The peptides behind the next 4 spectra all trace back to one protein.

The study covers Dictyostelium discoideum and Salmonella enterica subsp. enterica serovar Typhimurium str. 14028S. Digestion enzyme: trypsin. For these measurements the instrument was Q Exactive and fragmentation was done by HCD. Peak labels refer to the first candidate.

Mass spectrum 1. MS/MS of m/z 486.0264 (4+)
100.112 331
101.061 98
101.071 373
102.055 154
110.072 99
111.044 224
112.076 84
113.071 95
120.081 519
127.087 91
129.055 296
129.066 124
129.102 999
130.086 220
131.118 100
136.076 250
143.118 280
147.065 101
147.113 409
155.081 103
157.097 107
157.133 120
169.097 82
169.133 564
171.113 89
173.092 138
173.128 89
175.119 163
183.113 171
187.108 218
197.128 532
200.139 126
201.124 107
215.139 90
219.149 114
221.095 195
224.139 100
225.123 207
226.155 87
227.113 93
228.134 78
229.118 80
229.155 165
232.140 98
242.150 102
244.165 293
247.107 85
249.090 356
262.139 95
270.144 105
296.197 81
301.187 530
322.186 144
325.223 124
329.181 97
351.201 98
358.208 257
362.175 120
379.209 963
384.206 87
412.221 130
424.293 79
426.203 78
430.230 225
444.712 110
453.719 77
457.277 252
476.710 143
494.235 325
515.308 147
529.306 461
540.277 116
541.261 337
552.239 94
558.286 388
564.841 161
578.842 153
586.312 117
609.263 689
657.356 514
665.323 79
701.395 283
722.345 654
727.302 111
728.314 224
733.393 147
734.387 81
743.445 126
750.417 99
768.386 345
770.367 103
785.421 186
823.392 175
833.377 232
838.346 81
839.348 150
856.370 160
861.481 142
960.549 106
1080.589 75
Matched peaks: 147.113 is y1, 244.165 is y2, 301.187 is y3, 430.230 is y4, 558.286 is y5, 657.356 is y6, 329.181 is y6++, 785.421 is y7, 200.139 is b2, 358.208 is b4, 457.277 is b5, 733.393 is b7, 861.481 is b8, 529.306 is b10++, 578.842 is b11++, 129.102 is y1-H2O, 130.086 is y1-NH3, 226.155 is y2-H2O, 412.221 is y4-H2O, 540.277 is y5-H2O, 541.261 is y5-NH3, 768.386 is y7-NH3, 384.206 is y7-H2O++, 183.113 is b2-NH3, 270.144 is b3-NH3, 296.197 is internal PVV, 325.223 is internal KPV, 424.293 is internal KPVV, 101.071 is Q immonium, 102.055 is E immonium, 120.081 is F immonium
Peptide call: KASAVEFKPVVQVQEGPK - 99%

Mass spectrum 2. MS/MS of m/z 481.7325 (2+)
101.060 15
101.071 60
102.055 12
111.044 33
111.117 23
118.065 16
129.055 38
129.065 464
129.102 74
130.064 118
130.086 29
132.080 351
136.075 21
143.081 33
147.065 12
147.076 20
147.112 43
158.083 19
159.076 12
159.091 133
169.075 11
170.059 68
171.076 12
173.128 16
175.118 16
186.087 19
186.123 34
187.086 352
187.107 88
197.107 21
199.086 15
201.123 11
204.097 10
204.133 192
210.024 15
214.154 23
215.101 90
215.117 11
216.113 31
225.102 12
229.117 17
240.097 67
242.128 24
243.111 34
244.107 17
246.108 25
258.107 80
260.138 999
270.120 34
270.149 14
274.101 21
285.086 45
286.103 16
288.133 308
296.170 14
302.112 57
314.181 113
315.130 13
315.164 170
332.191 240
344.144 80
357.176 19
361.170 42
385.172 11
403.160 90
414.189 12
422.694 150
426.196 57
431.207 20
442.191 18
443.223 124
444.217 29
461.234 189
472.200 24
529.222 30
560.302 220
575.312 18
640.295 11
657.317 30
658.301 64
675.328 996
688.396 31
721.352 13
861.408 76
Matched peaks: 147.112 is y1, 204.133 is y2, 332.191 is y3, 461.234 is y4, 560.302 is y5, 675.328 is y6, 861.408 is y7, 431.207 is y7++, 288.133 is b2, 403.160 is b3, 129.102 is y1-H2O, 130.086 is y1-NH3, 186.123 is y2-H2O, 187.107 is y2-NH3, 314.181 is y3-H2O, 315.164 is y3-NH3, 443.223 is y4-H2O, 657.317 is y6-H2O, 658.301 is y6-NH3, 422.694 is y7-NH3++, 270.120 is b2-H2O, 260.138 is a2, 186.087 is internal QG, 201.123 is internal VE-CO, 215.101 is internal DV, 229.117 is internal VE, 240.097 is internal EQ-H2O, 258.107 is internal EQ, 302.112 is internal WD, 315.130 is internal EQG, 344.144 is internal DVE, 357.176 is internal VEQ, 472.200 is internal DVEQ, 101.071 is Q immonium, 102.055 is E immonium, 159.091 is W immonium
Peptide call: TWDVEQGK - 99%

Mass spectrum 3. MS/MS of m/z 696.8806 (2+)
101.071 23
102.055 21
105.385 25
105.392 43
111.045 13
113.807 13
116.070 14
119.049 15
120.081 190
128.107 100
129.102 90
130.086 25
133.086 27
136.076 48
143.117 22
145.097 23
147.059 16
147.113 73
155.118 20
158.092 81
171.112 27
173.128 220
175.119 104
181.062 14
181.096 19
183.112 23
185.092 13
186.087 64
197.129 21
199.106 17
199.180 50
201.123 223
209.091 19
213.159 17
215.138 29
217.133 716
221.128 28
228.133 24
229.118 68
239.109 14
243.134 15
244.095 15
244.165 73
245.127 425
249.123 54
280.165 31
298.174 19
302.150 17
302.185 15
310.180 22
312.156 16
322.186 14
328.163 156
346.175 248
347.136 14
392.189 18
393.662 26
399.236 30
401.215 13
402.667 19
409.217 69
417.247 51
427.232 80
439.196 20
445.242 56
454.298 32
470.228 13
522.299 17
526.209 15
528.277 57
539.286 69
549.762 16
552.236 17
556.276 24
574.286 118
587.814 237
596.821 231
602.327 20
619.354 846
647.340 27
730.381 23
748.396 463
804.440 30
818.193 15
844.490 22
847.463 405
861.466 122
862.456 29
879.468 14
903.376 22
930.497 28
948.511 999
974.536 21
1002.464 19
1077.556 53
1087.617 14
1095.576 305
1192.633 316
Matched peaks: 175.119 is y1, 322.186 is y2, 409.217 is y3, 522.299 is y4, 619.354 is y5, 748.396 is y6, 847.463 is y7, 948.511 is y8, 1095.576 is y9, 1192.633 is y10, 596.821 is y10++, 647.340 is y11++, 201.123 is b2, 298.174 is b3, 445.242 is b4, 158.092 is y1-NH3, 392.189 is y3-NH3, 602.327 is y5-NH3, 730.381 is y6-H2O, 930.497 is y8-H2O, 539.286 is y9-H2O++, 587.814 is y10-H2O++, 183.112 is b2-H2O, 280.165 is b3-H2O, 427.232 is b4-H2O, 528.277 is b5-H2O, 173.128 is a2, 417.247 is a4, 171.112 is internal TP-CO, 181.096 is internal TP-H2O, 199.106 is internal TP, 217.133 is internal PF-CO, 221.128 is internal FT-CO, 229.118 is internal VE, 245.127 is internal PF, 249.123 is internal FT, 328.163 is internal TPF-H2O, 346.175 is internal TPF, 574.286 is internal PFTVE, 102.055 is E immonium, 120.081 is F immonium
Peptide call: VTPFTVEPISFR - 99%

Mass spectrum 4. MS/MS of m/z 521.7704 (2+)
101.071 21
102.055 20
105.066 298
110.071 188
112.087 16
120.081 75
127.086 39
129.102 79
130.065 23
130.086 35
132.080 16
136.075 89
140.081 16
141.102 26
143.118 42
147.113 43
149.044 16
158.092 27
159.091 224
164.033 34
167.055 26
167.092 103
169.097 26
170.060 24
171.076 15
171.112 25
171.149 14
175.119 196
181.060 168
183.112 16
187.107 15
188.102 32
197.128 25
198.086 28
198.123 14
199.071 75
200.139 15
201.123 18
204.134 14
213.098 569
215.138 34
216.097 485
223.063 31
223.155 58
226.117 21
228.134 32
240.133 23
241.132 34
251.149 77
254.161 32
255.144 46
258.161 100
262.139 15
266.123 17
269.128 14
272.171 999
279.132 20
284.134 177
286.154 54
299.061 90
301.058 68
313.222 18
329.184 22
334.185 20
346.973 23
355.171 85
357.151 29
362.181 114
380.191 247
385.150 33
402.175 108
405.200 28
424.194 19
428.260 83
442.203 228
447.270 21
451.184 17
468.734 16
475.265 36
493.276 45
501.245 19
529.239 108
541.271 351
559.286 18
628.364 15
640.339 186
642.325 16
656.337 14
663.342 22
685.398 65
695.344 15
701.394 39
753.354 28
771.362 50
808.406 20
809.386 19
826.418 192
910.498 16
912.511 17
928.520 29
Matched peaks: 175.119 is y1, 272.171 is y2, 663.342 is y5, 380.191 is b3, 493.276 is b4, 656.337 is b5, 771.362 is b6, 158.092 is y1-NH3, 254.161 is y2-H2O, 255.144 is y2-NH3, 362.181 is b3-H2O, 475.265 is b4-H2O, 753.354 is b6-H2O, 102.055 is a1, 215.138 is a2, 529.239 is internal HIYD, 110.071 is H immonium, 112.087 is R-NH3 immonium, 136.075 is Y immonium
Peptide call: ELHIYDPR - 95%

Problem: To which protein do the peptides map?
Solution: Coronin-A (corA, P27133, Dictyostelium discoideum).

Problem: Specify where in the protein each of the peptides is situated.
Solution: TWDVEQGK (156-163), ELHIYDPR (240-247), VTPFTVEPISFR (334-345), KASAVEFKPVVQVQEGPK (393-410).

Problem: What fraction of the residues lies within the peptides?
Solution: 46 of 445 residues covered (10%).